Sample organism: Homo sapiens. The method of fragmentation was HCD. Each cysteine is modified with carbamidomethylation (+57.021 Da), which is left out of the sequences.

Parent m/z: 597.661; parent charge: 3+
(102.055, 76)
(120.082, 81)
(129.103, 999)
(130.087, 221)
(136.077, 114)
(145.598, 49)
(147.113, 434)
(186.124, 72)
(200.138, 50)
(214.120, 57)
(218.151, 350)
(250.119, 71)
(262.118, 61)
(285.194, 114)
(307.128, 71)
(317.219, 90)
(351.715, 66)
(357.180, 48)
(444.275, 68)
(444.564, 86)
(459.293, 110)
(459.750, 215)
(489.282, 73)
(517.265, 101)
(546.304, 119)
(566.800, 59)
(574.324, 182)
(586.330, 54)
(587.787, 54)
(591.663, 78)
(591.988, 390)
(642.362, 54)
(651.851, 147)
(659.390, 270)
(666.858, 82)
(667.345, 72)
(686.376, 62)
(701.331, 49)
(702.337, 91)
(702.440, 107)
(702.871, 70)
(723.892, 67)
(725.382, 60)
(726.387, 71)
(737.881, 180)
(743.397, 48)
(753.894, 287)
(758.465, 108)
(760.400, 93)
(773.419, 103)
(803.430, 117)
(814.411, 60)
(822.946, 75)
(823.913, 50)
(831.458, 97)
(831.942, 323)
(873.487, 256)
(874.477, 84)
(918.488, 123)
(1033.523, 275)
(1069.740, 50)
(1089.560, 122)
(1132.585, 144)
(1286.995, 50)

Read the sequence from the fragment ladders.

The precursor's neutral mass is 1789.961 Da, given m/z 597.661 and charge 3+.

y ions: C-terminus first, starting mass water plus a proton (19.018):
y1 147.113: +128.095 = K
y2 218.151: +71.038 = A
y3 317.219: +99.068 = V
y5 459.293: +142.074 = a gap consistent with A + A
y6 574.324: +115.031 = D
y8 831.458: +257.134 = maybe A + W, or E + K, or R + T; order not shown
y9 918.488: +87.030 = S
y10 1033.523: +115.035 = D
y11 1132.585: +99.062 = V
From the last y ion to the intact peptide (MH+): 658.38 = a gap that this step does not resolve

Beginning at a proton (1.007), read the b ions from the N-terminus:
b2 186.124: +185.117 = maybe G + K; order not shown
b3 285.194: +99.070 = V
b5 489.282: +204.088 = maybe F + G; order not shown
b6 546.304: +57.022 = G
b7 659.390: +113.086 = L/I
b8 758.465: +99.075 = V
b9 873.487: +115.022 = D
b11 1089.560: +216.073 = maybe D + T, or E + S; order not shown

Across the two ladders, b 1089.560 to the complement of y 831.458: 129.04 = E
Across the two ladders, b 1089.560 to the complement of y 574.324: 128.09 = K

Sequence with mass gaps: [gap 185.117]V[gap 204.088]GLVDSEKD[gap 142.074]VAK. Any L could be I.

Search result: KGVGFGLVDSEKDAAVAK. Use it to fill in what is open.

KG accounts for the 185.117 gap (calc. 185.116).
GF accounts for the 204.088 gap (calc. 204.090).
AA accounts for the 142.074 gap (calc. 142.074).
The whole peptide comes to 1789.957 Da, against 1789.961 measured.

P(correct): 99%
Annotation: 102.055 -> E immonium, 120.082 -> F immonium, 129.103 -> y1-H2O, 130.087 -> y1-NH3, 147.113 -> y1, 186.124 -> b2, 200.138 -> y2-H2O, 214.120 -> int GVG, 218.151 -> y2, 262.118 -> int GFG, 285.194 -> b3, 317.219 -> y3, 351.715 -> y7²⁺, 357.180 -> int DAAV, 459.293 -> y5, 459.750 -> y9²⁺, 489.282 -> b5, 517.265 -> y10²⁺, 546.304 -> b6, 566.800 -> y11²⁺, 574.324 -> y6, 591.663 -> parent-H2O³⁺, 591.988 -> parent-NH3³⁺, 642.362 -> b7-NH3, 651.851 -> y13²⁺, 659.390 -> b7, 725.382 -> y14²⁺, 737.881 -> b15²⁺, 753.894 -> y15²⁺, 758.465 -> b8, 803.430 -> y16²⁺, 814.411 -> b17-NH3²⁺, 822.946 -> b17²⁺, 831.458 -> y8, 831.942 -> y17²⁺, 873.487 -> b9, 918.488 -> y9, 1033.523 -> y10, 1089.560 -> b11, 1132.585 -> y11